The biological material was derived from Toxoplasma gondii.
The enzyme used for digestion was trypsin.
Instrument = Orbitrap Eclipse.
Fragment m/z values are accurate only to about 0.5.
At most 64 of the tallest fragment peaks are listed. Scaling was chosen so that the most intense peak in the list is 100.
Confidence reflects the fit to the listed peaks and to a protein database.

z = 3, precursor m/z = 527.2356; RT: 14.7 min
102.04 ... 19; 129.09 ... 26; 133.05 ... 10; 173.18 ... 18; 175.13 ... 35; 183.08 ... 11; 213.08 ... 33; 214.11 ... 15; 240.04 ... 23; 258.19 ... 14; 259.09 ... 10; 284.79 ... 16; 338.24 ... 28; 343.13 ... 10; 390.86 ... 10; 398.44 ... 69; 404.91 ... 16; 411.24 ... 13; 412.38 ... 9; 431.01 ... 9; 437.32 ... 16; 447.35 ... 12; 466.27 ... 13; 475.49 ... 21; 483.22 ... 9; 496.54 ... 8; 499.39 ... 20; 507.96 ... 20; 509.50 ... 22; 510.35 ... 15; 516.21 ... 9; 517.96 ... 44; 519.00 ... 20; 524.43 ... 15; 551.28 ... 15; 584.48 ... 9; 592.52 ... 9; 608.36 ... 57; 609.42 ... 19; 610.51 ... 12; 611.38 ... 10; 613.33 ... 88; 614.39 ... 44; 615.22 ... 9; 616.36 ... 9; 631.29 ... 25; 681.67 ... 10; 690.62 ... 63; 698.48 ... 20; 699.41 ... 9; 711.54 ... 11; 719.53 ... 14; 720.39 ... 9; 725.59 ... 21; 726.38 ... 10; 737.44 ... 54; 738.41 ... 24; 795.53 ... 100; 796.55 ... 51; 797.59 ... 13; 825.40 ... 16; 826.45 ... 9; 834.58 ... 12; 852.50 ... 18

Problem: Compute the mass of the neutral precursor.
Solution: The m/z less the proton mass (1.00728), all multiplied by 3, is 1578.685 Da.

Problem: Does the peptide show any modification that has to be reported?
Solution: Yes. To be listed: carbamidomethylation on C3.

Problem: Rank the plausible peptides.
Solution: EAC[+57.0215]RNPDEGNVYR
ID confidence: near certain, 99%
Close rivals: -

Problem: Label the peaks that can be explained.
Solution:
mz,ion
173.18,a2
175.13,y1
183.08,b2-H2O
338.24,y2
343.13,b3-H2O
437.32,y3
475.49,y8++
551.28,y4
608.36,y5
609.42,y5 M+1
631.29,b5
690.62,y11++
737.44,y6
738.41,y6 M+1
825.40,b7-H2O
826.45,b7-H2O M+1
852.50,y7

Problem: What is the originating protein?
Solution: G protein gamma domain-containing protein (TGME49_252880, S8FDT0), residues 499 to 511.

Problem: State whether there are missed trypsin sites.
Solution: Yes; the enzyme missed 1, after R4.